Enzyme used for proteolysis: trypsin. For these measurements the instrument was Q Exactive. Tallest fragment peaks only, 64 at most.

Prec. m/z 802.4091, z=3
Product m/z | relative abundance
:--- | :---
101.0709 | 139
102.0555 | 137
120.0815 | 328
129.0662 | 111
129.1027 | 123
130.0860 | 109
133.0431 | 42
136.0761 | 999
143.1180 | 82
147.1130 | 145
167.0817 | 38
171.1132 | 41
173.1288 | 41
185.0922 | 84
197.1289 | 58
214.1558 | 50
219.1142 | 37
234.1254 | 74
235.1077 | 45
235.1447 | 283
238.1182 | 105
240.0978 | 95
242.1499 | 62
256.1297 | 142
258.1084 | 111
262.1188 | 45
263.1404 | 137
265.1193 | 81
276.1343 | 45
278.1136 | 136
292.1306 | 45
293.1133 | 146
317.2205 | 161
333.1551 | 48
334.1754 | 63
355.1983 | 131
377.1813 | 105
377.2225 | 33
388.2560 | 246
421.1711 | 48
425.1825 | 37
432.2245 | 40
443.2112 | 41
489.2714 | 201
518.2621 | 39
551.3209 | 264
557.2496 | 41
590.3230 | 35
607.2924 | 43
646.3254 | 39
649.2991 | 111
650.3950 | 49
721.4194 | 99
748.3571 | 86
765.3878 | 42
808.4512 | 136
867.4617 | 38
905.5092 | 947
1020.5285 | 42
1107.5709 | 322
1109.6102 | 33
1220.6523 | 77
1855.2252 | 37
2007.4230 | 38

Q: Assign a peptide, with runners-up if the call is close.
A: VYNFAGLYEQISDPSAVYAGIK [confident]

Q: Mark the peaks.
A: [(136.0761, "imm Y"), (905.5092, "y9"), (120.0815, "imm F"), (1107.5709, "y11"), (235.1447, "a2"), (551.3209, "y5"), (388.2560, "y4"), (317.2205, "y3"), (293.1133, "int YE"), (147.1130, "y1"), (256.1297, "int PSA"), (101.0709, "imm Q"), (263.1404, "b2"), (102.0555, "imm E"), (808.4512, "y8"), (278.1136, "int YN"), (355.1983, "int PSAV"), (129.1027, "y1-H2O"), (258.1084, "int EQ"), (129.0662, "int AG"), (130.0860, "y1-NH3"), (377.1813, "b3"), (238.1182, "int PSA-H2O"), (721.4194, "y7"), (240.0978, "int EQ-H2O"), (748.3571, "b7-NH3"), (185.0922, "int PS"), (143.1180, "int GL-CO"), (265.1193, "int YE-CO"), (1220.6523, "y12"), (234.1254, "int NF-CO"), (334.1754, "int GLY"), (242.1499, "int QI"), (214.1558, "int QI-CO"), (650.3950, "y6"), (333.1551, "int NFA"), (421.1711, "int YEQ"), (292.1306, "int YAG"), (235.1077, "int YA"), (262.1188, "int NF"), (276.1343, "int FAG"), (765.3878, "b7"), (1020.5285, "y10"), (171.1132, "int GL"), (518.2621, "int PSAVY"), (167.0817, "int PS-H2O"), (425.1825, "int YNF"), (219.1142, "int FA")]